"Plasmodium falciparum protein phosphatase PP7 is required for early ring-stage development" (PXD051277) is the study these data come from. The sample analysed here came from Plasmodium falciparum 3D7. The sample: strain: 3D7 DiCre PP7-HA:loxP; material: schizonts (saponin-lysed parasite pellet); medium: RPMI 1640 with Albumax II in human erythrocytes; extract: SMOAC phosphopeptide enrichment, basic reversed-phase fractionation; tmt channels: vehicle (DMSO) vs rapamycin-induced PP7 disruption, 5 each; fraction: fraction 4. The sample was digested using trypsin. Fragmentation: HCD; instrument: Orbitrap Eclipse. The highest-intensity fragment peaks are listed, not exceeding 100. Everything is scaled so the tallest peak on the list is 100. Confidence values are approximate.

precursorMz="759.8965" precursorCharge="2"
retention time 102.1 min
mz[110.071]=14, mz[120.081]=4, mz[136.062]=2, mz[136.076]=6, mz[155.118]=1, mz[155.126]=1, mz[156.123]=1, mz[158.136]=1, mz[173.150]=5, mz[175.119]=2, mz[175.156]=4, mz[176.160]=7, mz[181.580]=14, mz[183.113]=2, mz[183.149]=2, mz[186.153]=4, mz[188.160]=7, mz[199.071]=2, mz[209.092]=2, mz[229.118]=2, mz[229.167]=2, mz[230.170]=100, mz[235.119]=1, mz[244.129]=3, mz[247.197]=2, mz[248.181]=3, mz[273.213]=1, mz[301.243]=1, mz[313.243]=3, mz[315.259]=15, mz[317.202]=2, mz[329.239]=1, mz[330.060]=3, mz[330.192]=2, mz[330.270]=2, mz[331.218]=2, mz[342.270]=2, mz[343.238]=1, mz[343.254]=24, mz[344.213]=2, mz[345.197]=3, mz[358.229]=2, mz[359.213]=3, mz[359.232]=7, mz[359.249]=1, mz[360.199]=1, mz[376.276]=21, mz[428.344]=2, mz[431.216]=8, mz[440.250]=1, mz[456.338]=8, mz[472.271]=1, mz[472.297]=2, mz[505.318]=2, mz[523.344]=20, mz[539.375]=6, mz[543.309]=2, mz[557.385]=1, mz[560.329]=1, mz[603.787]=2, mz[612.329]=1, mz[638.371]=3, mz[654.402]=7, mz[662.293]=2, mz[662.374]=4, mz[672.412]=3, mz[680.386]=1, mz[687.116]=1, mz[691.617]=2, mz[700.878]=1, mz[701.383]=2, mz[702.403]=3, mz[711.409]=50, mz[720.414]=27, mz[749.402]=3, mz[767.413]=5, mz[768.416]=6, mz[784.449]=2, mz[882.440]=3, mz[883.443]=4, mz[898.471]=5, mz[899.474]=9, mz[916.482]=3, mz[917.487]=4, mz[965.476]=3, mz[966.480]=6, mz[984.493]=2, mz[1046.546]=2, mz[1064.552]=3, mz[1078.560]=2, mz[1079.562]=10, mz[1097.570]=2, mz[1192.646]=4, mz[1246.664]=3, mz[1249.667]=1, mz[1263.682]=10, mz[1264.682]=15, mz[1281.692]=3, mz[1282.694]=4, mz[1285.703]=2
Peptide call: (tmt)-ILT(ph)DEDFK(tmt)
Conf.: very strong
Also possible: nothing close
Elemental formula: C60[13C]8H110N11[15N]2O23P; Calculated monoisotopic mass: 1517.7784 Da; Bonds covered: 7 of 7; Observed mass: 1517.778 Da; Order taken from the database: none
Identified fragments: 120.081: F immonium; 230.170: whole tag; 315.259: a1; 343.254: b1; 359.249: y1-NH3; 376.276: y1; 428.344: a2; 456.338: b2; 523.344: y2; 539.375: b3-H3PO4; 638.371: y3; 654.402: b4-H3PO4; 749.402: y4-H2O; 767.413: y4; 882.440: y5; 898.471: b6-H3PO4; 965.476: y6-H3PO4; 1078.560: y7-H3PO4